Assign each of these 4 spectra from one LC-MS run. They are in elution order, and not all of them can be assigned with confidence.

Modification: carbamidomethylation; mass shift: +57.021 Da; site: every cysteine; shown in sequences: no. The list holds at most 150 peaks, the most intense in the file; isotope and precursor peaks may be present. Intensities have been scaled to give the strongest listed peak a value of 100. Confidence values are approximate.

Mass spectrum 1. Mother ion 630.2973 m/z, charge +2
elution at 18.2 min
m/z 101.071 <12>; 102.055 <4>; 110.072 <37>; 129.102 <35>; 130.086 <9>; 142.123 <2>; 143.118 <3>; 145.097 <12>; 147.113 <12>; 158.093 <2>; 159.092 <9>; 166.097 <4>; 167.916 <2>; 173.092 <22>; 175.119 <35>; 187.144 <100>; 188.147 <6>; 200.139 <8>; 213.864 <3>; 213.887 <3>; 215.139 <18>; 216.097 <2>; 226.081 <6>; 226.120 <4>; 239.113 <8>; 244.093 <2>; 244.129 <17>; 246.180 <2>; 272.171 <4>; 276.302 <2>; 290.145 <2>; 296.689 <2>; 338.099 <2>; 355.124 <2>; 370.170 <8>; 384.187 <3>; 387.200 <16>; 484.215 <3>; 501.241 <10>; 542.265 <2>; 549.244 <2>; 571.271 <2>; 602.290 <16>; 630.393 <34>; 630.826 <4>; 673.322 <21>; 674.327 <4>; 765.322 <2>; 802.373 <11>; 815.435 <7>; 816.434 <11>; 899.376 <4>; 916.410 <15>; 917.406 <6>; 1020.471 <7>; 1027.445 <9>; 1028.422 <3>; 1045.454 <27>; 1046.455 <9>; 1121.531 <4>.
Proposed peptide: unknown

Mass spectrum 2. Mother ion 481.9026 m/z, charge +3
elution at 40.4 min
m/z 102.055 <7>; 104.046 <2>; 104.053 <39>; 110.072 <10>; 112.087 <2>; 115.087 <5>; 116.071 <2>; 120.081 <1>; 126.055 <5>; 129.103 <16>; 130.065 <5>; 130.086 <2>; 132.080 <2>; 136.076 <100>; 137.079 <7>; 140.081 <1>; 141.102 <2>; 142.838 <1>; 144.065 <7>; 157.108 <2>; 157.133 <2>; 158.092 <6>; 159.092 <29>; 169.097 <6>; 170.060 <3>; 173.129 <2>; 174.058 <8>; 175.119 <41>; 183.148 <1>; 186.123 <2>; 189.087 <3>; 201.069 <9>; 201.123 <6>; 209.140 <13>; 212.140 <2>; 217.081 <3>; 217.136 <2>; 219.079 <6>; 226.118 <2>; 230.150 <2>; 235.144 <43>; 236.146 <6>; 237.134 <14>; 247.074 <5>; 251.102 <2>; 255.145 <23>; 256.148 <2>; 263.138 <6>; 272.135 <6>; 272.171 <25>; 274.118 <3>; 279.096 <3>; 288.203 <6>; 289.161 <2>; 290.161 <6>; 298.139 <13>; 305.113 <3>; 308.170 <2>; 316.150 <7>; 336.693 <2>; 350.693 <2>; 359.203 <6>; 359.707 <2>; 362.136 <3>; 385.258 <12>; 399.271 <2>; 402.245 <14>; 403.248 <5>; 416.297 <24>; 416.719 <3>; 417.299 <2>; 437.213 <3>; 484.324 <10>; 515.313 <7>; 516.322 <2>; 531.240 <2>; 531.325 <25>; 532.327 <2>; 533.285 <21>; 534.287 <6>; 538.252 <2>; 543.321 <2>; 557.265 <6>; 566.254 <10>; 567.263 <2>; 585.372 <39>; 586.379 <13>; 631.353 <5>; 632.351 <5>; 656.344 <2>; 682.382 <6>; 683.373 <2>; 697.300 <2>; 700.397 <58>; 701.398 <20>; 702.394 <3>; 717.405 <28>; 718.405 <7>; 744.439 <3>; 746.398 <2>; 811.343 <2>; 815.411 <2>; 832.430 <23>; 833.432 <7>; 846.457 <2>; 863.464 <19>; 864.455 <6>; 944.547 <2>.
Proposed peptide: HVAEEMNVMLNR at M+1
Chance of being right: 0.99
Protein: Penicillin-binding protein 1A (SAMN04488557_1438, A0A1I7NB73)
Protein positions: 553-564
Annotated peaks:
m/z 175.12: y1
m/z 104.05: M immonium
m/z 533.29: y4
m/z 402.25: y3
m/z 237.13: b2
m/z 209.14: a2
m/z 566.25: b5
m/z 110.07: H immonium
m/z 102.06: E immonium
m/z 290.16: b3-H2O
m/z 272.14: y2-NH3
m/z 534.29: y4 M+1
m/z 158.09: y1-NH3
m/z 403.25: y3 M+1
m/z 437.21: b4
m/z 308.17: b3
m/z 112.09: R-NH3 immonium
m/z 697.30: b6
m/z 567.26: b5 M+1
m/z 289.16: y2
m/z 746.40: y6
m/z 811.34: b7
m/z 157.11: y1-H2O

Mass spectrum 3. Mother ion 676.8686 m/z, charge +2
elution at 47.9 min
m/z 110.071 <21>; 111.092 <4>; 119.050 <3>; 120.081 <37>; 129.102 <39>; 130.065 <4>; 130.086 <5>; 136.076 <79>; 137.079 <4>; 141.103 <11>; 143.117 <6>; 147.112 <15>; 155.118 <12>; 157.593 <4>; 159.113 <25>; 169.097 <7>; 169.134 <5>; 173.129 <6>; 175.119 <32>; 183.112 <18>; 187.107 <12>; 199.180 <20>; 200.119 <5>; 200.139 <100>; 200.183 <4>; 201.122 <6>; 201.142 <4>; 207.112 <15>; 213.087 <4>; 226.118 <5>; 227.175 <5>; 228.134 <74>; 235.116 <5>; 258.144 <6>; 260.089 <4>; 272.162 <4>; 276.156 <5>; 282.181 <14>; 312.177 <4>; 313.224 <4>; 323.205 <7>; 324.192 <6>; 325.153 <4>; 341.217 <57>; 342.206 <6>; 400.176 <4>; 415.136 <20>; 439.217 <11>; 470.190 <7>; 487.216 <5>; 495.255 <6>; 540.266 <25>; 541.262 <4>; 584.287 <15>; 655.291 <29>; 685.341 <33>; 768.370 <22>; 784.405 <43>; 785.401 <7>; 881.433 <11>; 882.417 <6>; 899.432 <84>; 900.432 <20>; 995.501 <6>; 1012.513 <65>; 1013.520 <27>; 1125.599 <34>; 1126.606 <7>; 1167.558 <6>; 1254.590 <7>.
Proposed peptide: not identified

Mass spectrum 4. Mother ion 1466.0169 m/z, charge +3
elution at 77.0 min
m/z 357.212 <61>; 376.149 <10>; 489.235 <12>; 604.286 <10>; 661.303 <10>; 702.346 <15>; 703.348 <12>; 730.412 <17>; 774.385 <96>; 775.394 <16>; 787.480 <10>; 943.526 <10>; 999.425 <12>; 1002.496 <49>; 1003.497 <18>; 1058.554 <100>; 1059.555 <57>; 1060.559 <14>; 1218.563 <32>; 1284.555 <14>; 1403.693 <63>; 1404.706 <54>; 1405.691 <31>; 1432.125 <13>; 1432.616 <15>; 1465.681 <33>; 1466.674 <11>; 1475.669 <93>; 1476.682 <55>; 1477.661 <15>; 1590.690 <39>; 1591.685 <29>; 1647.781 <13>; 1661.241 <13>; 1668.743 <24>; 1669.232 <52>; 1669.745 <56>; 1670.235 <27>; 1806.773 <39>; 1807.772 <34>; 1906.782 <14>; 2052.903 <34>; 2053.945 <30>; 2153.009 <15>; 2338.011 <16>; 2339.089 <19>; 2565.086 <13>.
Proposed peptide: KLDPYLNVDPGTMSPYQHGEVFVTDDGAETDLDLGHYER at M+2
Chance of being right: 0.90
Annotated peaks:
m/z 1058.55: b9
m/z 774.39: y6
m/z 1475.67: y13
m/z 357.21: b3
m/z 1059.56: b9 M+1
m/z 1669.75: y30 2+ M+2
m/z 1476.68: y13 M+1
m/z 1669.23: y30 2+ M+1
m/z 1002.50: y8
m/z 1806.77: y16
m/z 1590.69: y14
m/z 1807.77: y16 M+1
m/z 2052.90: y18
m/z 1218.56: y10
m/z 1591.69: y14 M+1
m/z 1670.24: y30 2+ M+3
m/z 1668.74: y30 2+
m/z 1003.50: y8 M+1
m/z 730.41: b6
m/z 2338.01: y21
m/z 775.39: y6 M+1
m/z 702.35: int PYLNVD
m/z 1432.62: y25 2+ M+1
m/z 1060.56: b9 M+2
m/z 1432.13: y25 2+
m/z 703.35: int PYLNVD M+1
m/z 489.24: int LDPY
m/z 604.29: y4
m/z 661.30: y5
m/z 943.53: b8
m/z 376.15: int DPY

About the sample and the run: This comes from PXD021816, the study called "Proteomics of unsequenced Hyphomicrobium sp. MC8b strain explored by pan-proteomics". Sample: Hyphomicrobium sp. MC8b. Differential label-free shotgun proteomics of the unsequenced dichloromethane-degrading bacterium Hyphomicrobium sp. MC8b grown with dichloromethane or methanol as sole carbon source (five biological replicates each in the study), searched against a pan-proteome database of 13 Hyphomicrobium genomes. The aim was to identify proteins needed for dichloromethane degradation, notably the DcmA dehalogenase. Recorded for this sample: strain: MC8b; material: cells; medium: mineral minimal medium; time: exponential phase; genome: PRJEB40967. enzyme=trypsin. The measurements were made on Q Exactive HF.